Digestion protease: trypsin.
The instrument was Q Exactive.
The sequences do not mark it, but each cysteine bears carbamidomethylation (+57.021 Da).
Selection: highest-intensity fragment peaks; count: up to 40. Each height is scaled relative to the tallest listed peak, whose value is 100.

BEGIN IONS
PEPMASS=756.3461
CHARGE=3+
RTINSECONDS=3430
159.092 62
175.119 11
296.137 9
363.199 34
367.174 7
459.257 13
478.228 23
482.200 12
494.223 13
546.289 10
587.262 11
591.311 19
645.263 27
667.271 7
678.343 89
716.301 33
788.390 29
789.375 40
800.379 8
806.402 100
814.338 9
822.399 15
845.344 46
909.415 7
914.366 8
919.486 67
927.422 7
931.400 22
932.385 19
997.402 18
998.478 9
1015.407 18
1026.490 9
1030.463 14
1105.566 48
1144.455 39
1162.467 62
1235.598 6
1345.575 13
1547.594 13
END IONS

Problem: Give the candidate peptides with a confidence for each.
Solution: SAHADYAESTEWLQSLDTSR [high]

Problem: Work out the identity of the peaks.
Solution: y(1) at 175.119, y(3) at 363.199, y(4) at 478.228, y(5) at 591.311, y(6) at 678.343, y(7) at 806.402, y(8) at 919.486, y(9) at 1105.566, b(3) at 296.137, b(4) at 367.174, b(5) at 482.200, b(6) at 645.263, b(7) at 716.301, b(8) at 845.344, b(9) at 932.385, b(11) at 1162.467, y(7)-H2O at 788.390, y(7)-NH3 at 789.375, b(9)-H2O at 914.366, b(10)-H2O at 1015.407, b(11)-H2O at 1144.455, imm(W) at 159.092

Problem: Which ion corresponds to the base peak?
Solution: Ion y(7) is the peak at m/z 806.402: the last 7 residues (QSLDTSR), charge 1+.

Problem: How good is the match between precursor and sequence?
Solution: Theory gives m/z 756.3452; the error is then +1.2 ppm.

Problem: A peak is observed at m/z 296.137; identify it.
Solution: The signal at m/z 296.137 is annotated b(3): the first 3 residues (SAH), charge 1+.

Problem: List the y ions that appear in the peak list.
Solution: y1, y3, y4, y5, y6, y7, y8 and y9.